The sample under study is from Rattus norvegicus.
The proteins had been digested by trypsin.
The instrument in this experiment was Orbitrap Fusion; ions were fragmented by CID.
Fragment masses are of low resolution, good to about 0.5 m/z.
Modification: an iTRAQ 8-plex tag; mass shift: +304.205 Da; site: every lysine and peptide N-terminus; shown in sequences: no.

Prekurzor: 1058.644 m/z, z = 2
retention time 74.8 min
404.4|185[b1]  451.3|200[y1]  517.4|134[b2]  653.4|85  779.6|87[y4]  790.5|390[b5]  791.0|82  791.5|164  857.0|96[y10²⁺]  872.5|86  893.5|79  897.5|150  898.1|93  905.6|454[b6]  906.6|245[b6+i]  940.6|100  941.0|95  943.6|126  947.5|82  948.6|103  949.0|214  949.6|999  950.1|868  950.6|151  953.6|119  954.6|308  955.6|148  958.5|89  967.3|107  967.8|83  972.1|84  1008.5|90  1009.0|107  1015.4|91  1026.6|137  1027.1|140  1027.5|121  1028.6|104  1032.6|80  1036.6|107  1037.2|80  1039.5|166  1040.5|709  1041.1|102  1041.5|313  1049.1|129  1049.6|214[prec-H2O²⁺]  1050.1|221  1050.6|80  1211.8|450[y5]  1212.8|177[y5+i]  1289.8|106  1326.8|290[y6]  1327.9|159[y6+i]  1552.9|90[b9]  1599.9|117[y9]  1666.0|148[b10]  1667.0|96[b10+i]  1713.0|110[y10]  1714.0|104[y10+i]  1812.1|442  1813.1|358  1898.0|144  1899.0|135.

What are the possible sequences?
- VLSADDKTNIK, confident